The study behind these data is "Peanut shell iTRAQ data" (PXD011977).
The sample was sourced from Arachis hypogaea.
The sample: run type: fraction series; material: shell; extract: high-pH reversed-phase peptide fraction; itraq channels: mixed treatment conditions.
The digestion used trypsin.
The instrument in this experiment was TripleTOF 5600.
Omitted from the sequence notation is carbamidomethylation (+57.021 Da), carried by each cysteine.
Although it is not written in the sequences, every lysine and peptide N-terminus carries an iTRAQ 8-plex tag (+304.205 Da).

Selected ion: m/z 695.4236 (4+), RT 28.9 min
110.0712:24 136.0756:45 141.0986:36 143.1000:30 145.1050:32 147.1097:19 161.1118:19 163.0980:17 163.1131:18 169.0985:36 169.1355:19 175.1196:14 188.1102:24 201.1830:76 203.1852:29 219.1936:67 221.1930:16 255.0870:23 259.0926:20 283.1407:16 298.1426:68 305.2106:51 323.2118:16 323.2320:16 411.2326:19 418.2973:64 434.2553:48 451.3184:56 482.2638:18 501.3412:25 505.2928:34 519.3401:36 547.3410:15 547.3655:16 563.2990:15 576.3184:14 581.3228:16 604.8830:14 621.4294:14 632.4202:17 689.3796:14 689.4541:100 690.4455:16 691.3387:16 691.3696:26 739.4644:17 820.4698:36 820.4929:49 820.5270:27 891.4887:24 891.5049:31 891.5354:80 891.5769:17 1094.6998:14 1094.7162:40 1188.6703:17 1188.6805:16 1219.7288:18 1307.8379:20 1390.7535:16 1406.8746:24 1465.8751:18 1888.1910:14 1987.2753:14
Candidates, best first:
#1 ITIGMAPAELAVVNPNKK (confidence 99%)
PTMs: only the fixed ones
Formula: C104[13C]21H216N31[15N]3O33S
Explained intensity: 38%
Bond coverage: 13 of 17
Taxon: Arachis hypogaea
Neutral mass: 2777.665 Da
Order taken from the database: P7-E9, P15-K17
Ions assigned: 298.1426: int(PAE), 305.2106: cleaved tag, 418.2973: b1, 451.3184: y1, 482.2638: int(PAELA), 501.3412: b2-H2O, 519.3401: b2, 604.8830: y5^2, 632.4202: b3, 689.4541: b4, 739.4644: y8^2, 820.4929: b5, 891.5354: b6, 1094.7162: y4, 1188.6703: b9, 1307.8379: y6, 1406.8746: y7